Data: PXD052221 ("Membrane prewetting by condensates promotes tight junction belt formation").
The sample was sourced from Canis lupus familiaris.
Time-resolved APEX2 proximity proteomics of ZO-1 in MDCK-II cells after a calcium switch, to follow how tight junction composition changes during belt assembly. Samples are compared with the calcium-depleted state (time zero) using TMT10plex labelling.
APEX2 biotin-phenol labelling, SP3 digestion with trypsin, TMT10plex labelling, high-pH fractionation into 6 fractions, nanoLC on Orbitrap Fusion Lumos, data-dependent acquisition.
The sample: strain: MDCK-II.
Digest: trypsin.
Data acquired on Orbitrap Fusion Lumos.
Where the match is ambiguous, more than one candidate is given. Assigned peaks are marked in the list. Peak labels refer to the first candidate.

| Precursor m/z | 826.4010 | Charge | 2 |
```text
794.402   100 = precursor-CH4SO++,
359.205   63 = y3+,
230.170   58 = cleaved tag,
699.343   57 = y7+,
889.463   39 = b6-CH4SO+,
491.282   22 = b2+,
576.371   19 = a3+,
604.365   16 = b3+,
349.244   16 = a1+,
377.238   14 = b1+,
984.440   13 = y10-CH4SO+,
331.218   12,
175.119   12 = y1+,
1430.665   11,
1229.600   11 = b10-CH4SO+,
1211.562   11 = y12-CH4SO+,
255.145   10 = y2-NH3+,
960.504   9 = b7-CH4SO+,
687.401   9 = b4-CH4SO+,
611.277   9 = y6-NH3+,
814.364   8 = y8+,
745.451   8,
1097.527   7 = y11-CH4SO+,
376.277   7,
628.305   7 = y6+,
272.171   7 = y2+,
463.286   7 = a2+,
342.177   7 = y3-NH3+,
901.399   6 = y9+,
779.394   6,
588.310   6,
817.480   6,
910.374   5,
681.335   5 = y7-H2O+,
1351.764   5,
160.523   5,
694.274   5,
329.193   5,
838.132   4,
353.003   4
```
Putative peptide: [+229.1629]-FNLM[+15.9949]SDAPGDSPR
Probability correct: 0.99
Other contenders: -
Modifications: a TMT 6/10/11-plex tag on the N-terminus and oxidation on M4
Intensity explained: 86%
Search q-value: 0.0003
From protein: Protocadherin 1 (PCDH1, A0A8C0LZG4)
Species: Canis lupus
Precursor neutral mass: 1650.787 Da